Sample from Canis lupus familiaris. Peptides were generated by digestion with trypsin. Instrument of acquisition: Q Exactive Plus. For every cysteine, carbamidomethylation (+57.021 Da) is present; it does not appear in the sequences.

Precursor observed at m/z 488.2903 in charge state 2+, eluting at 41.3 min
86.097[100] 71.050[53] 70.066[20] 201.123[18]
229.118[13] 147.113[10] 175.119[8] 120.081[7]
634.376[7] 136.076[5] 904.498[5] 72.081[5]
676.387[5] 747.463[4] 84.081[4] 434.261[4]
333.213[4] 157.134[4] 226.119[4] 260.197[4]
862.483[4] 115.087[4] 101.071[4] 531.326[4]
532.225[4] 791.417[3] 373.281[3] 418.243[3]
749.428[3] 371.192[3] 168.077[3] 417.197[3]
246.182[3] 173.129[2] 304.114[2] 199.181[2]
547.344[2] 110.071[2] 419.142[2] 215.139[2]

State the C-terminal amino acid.
Lysine, written K.

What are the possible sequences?
LDISLTSVK 0.99

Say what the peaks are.
147.113 y1 +K; 246.182 y2 +V; 333.213 y3 +S; 434.261 y4 +T; 547.344 y5 +L; 634.376 y6 +S; 747.463 y7 +I; 862.483 y8 +D; 229.118 b2 +LD; 201.123 a2; 215.139 int LT; 72.081 V immonium; 84.081 K-17 immonium; 86.097 L/I immonium

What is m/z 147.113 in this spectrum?
m/z 147.113 is labelled y1, which refers to the last residue (K), charge 1+.

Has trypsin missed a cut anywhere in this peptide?
Count: 0.

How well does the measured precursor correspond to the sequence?
The error is +1.3 ppm, given a calculated m/z of 488.2897.

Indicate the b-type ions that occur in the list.
b2.